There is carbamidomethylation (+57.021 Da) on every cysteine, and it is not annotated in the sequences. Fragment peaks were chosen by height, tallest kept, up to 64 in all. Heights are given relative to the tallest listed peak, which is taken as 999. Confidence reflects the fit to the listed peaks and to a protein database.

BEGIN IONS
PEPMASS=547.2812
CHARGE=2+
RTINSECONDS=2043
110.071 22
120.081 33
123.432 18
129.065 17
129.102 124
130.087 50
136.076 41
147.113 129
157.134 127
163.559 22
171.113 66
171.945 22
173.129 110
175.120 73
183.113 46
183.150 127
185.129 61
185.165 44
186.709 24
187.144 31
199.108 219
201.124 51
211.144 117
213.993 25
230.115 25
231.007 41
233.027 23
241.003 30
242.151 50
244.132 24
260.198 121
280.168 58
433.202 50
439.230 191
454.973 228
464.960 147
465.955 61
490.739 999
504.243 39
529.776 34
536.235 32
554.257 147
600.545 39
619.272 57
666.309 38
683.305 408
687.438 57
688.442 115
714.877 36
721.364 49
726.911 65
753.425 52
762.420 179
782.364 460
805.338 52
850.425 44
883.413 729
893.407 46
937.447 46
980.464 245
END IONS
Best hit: IPTVEDTYR [very high, 99%]
Modifications: none
Theoretical neutral mass: 1092.5451 Da
Mass error: +2.5 ppm
Cleavages seen: 7 of 8
Protein match: GTP-binding protein Di-Ras2 (DIRAS2, Q96HU8)
Location: 37-45
Annotation: y8^2 (490.739); y7 (883.413); y6 (782.364); y5 (683.305); y8 (980.464); int. PT (199.108); y3 (439.230); y4 (554.257); a2 (183.150); b2 (211.144); int. TV-28 (173.129); y1 (175.120); int. PT-28 (171.113); int. TV (201.124); y7-18^2 (433.202); int. TV-18 (183.113); Y immonium (136.076)

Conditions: The sample originates from Homo sapiens. Precursor fragmentation: HCD.